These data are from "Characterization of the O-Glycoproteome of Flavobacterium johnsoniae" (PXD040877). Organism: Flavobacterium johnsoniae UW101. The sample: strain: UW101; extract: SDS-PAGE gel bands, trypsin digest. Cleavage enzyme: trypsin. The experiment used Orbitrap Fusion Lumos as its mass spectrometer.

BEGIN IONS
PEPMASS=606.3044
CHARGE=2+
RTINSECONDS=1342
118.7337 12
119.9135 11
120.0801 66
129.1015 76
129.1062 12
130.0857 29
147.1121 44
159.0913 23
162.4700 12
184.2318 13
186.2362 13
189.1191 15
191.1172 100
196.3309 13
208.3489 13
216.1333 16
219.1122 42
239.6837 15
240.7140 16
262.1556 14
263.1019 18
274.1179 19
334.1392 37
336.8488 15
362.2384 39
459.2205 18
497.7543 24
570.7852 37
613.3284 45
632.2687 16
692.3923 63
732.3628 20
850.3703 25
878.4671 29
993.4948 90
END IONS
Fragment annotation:
120.0801: imm(F)
129.1015: y1-18
130.0857: y1-17
147.1121: y1
159.0913: imm(W)
191.1172: a2
216.1333: internal SK
219.1122: b2
263.1019: internal FD
274.1179: internal WS
334.1392: b3
362.2384: y3
570.7852: y9(2+)
692.3923: y6
850.3703: b7
878.4671: y7
993.4948: y8
Ranked matches:
#1 AFDWSKDSKK, very strong
Formula: C55H82N14O17 | Precursor error: -3.3 ppm | Cleavages seen: 6 of 9 | Neutral mass: 1210.594 Da